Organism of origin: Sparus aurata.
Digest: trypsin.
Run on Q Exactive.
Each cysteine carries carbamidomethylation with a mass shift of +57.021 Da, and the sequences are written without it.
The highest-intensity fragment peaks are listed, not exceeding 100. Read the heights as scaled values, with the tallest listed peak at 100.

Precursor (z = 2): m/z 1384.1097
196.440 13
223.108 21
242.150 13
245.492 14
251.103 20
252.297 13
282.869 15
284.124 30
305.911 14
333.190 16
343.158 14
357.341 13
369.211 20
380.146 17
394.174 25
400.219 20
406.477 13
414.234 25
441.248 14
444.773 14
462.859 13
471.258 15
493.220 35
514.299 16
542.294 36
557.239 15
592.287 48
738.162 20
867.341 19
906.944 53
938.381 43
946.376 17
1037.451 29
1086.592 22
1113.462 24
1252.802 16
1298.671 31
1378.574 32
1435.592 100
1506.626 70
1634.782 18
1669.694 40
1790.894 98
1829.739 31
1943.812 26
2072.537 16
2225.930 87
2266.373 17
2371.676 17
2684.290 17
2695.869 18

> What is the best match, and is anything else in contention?
TGLQAAPADLCYAGPEDVACDVCTGR (confidence 0.99)

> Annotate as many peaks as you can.
333.190 y3 | 493.220 y4 | 592.287 y5 | 867.341 y7 | 938.381 y8 | 1037.451 y9 | 1378.574 y12 | 1435.592 y13 | 1506.626 y14 | 1669.694 y15 | 1829.739 y16 | 2225.930 y20 | 1113.462 y20^2 | 400.219 b4 | 471.258 b5 | 542.294 b6 | 514.299 a6 | 242.150 internal LQ | 284.124 internal PAD | 557.239 internal PADLC